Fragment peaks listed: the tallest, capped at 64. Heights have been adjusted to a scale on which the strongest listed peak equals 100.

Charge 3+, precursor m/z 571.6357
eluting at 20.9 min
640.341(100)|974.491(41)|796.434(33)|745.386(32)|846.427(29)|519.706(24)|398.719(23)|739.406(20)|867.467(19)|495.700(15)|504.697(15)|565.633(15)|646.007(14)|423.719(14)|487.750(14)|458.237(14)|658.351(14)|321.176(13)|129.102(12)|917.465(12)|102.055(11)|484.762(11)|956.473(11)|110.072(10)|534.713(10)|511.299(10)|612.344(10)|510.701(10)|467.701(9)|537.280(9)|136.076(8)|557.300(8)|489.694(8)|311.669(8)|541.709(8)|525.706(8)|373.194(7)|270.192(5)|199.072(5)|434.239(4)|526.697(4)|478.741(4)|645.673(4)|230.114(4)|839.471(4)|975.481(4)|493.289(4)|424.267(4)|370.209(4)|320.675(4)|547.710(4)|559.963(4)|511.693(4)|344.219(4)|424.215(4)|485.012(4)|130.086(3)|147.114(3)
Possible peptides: {"RLPGSEVGATSTVHSSK": "99%"}
Formula: C71H121N23O26 | Theoretical neutral mass: 1711.8853 Da | Bonds covered: 13 of 16 | Species: Toxoplasma gondii | Measured neutral mass: 1711.885 Da | Order taken from the database: R1-L2, P3-G4
Marked peaks:
640.341(100) b(6)|974.491(41) y(10)|796.434(33) b(8)|745.386(32) y(7)|846.427(29) y(8)|519.706(24) unknown|398.719(23) b(8)^2|739.406(20) b(7)|867.467(19) b(9)|495.700(15) unknown|504.697(15) unknown|565.633(15) precursor-H2O^3|646.007(14) unknown|423.719(14) y(8)^2|487.750(14) y(10)^2|458.237(14) y(4)|658.351(14) y(6)|321.176(13) y(3)|129.102(12) y(1)-H2O|917.465(12) y(9)|102.055(11) immonium E|484.762(11) b(10)^2|956.473(11) y(10)-H2O|110.072(10) immonium H|534.713(10) unknown|511.299(10) b(5)|612.344(10) a(6)|510.701(10) unknown|467.701(9) unknown|537.280(9) y(11)^2|136.076(8) unknown|557.300(8) y(5)|489.694(8) unknown|311.669(8) b(6)-H2O^2|541.709(8) unknown|525.706(8) unknown|373.194(7) y(7)^2|270.192(5) b(2)|199.072(5) unknown|434.239(4) b(9)^2|526.697(4) unknown|478.741(4) y(10)-H2O^2|645.673(4) unknown|230.114(4) internal GAT|839.471(4) a(9)|975.481(4) unknown|493.289(4) b(5)-H2O|424.267(4) b(4)|370.209(4) b(7)^2|320.675(4) b(6)^2|547.710(4) unknown|559.963(4) unknown|511.693(4) unknown|344.219(4) unknown|424.215(4) unknown|485.012(4) unknown|130.086(3) y(1)-NH3|147.114(3) y(1)

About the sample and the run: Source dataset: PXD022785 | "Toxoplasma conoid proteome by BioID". Species of origin: Toxoplasma gondii RH. About 2 billion tachyzoites given 150 µM biotin for 24 h, lysed in RIPA, streptavidin magnetic bead enrichment, on-bead trypsin digestion, C18 desalting; nano-UPLC C18 30-min gradient, Q Exactive DDA top-20 HCD, positive mode. Sample conditions: strain: RH Δku80 TATi; material: tachyzoites; treatment: biotin; dose: 150 µM; time: 24 h; medium: ED1 medium in human foreskin fibroblasts; extract: streptavidin pulldown. The digest was prepared with trypsin. Recorded on Q Exactive.